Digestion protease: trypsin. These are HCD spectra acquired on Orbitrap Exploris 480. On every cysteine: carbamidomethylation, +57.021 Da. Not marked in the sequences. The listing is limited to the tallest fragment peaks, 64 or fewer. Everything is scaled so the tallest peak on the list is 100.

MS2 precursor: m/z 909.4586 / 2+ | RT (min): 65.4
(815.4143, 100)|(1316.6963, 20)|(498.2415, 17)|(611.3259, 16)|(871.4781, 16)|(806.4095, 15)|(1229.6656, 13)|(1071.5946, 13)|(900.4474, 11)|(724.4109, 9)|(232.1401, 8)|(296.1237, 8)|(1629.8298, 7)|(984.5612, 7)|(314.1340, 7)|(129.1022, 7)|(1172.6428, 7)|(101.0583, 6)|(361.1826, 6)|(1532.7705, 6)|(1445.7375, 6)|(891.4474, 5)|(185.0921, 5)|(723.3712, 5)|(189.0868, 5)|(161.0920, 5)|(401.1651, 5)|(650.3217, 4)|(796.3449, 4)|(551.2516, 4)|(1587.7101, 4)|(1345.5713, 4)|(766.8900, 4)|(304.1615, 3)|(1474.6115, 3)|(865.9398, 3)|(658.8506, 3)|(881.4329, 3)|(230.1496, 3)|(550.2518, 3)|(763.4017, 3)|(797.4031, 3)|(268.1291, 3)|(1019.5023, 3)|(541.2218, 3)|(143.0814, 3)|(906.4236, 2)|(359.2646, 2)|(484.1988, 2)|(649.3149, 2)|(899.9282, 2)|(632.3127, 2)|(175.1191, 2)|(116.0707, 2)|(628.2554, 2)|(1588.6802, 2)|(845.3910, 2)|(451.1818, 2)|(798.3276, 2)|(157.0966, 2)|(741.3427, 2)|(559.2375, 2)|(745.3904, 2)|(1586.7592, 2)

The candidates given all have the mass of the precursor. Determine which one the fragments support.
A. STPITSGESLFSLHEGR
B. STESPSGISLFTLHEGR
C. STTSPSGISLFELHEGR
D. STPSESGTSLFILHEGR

Result: D, STPSESGTSLFILHEGR.

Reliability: 99%
Interpreted peaks:
- 175.12: y1
- 232.14: y2
- 361.18: y3
- 498.24: y4
- 611.33: y5
- 724.41: y6
- 871.48: y7
- 984.56: y8
- 1071.59: y9
- 1172.64: y10
- 1229.67: y11
- 1316.70: y12
- 658.85: y12 2+
- 1445.74: y13
- 723.37: y13 2+
- 1532.77: y14
- 766.89: y14 2+
- 1629.83: y15
- 815.41: y15 2+
- 865.94: y16 2+
- 189.09: b2
- 1586.76: b15
- 806.41: y15-H2O 2+
- 268.13: b3-H2O
- 484.20: b5-H2O
- 628.26: b7-H2O
- 161.09: a2
- 900.45: p-H2O 2+
- 157.10: PS-CO internal
- 185.09: PS internal
- 296.12: PSE-H2O internal
- 314.13: PSE internal
- 401.17: PSES internal
- 559.24: PSESGT internal